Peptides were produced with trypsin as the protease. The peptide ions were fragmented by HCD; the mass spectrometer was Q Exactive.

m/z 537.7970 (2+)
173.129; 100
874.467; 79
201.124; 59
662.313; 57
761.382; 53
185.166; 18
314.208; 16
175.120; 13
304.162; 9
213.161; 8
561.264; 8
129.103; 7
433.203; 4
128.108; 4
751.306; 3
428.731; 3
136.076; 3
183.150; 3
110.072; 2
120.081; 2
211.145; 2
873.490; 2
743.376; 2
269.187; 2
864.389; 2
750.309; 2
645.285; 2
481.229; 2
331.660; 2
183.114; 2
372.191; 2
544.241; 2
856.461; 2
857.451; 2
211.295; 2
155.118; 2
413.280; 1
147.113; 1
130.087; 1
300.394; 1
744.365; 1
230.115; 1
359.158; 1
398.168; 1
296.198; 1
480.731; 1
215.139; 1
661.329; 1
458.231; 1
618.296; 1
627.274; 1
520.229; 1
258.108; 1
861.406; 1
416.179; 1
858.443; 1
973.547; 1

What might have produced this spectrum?
TVIVTQEQ[Deamidated]R
Chance of being right: 99%
Competing matches: nothing close

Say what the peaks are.
a2: 173.129
y1: 175.120
b2-18: 183.114
int. VI-28: 185.166
b2: 201.124
int. VI: 213.161
int. TQ: 230.115
int. QE: 258.108
b3-18: 296.198
y2: 304.162
b3: 314.208
y5^2: 331.660
int. TQE: 359.158
y6-18^2: 372.191
b4: 413.280
y3-17: 416.179
y7-18^2: 428.731
y3: 433.203
y4-17: 544.241
y4: 561.264
y5-17: 645.285
y5: 662.313
y6-18: 743.376
y6: 761.382
y7-18: 856.461
y7: 874.467